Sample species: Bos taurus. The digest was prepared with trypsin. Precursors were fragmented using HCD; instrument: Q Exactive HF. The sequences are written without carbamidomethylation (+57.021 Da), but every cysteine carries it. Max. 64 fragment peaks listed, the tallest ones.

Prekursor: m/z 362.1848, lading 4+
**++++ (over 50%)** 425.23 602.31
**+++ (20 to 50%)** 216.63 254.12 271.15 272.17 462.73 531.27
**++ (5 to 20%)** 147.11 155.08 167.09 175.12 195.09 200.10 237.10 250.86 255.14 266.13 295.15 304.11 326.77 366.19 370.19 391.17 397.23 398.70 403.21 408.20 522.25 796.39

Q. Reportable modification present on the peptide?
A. The answer is no.

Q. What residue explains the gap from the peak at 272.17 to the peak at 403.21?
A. Observed 131.04, residue mass 131.04, matched to methionine (M).

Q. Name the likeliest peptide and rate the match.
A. NRPGPGAGHAQMPR
P(correct): 0.99

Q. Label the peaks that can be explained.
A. b4 = 425.23; y5 = 602.31; y4 = 531.27; b2-17 = 254.12; y9^2 = 462.73; b2 = 271.15; y2 = 272.17; a4 = 397.23; y2-17 = 255.14; y1 = 175.12; y3 = 403.21; y6^2 = 370.19; GH-28 internal = 167.09; GH internal = 195.09; PG internal = 155.08; y7^2 = 398.70; b4-17 = 408.20; AGH internal = 266.13; AQ internal = 200.10; y7 = 796.39

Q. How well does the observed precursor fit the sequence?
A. That is an error of -0.3 ppm, since the calculated m/z is 362.1849.